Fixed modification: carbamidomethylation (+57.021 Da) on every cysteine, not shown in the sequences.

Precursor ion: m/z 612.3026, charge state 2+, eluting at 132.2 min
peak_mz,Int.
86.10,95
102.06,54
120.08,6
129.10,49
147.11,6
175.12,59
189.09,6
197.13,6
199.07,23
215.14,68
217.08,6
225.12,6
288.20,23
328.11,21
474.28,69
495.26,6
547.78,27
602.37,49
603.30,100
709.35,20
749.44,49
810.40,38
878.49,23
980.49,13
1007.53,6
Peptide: ESEEFKWLR 0.90
Modified residues: none; Molecular formula: C56H82N14O17; Matched intensity: 75%; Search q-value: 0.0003; Organism: Pseudomonas putida; Measured neutral mass: 1222.591 Da; Order not shown by the fragments: none
Assigned peaks: 86.10 imm(L/I); 102.06 a1; 120.08 imm(F); 175.12 y1; 189.09 a2; 199.07 b2-H2O; 217.08 b2; 288.20 y2; 328.11 b3-H2O; 474.28 y3; 495.26 y7-H2O(2+); 547.78 y8(2+); 602.37 y4; 603.30 prec-H2O(2+); 749.44 y5; 878.49 y6; 1007.53 y7

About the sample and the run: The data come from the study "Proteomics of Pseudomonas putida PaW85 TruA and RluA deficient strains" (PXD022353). The sample analysed here came from Pseudomonas putida KT2440. Conditions of this sample: strain: PaW85 (KT2440 isogenic); material: whole cells; genotype: rluA deletion; medium: M9 glucose + casamino acids; time: mid-log phase. Enzyme used for proteolysis: trypsin. Instrument = LTQ Orbitrap XL.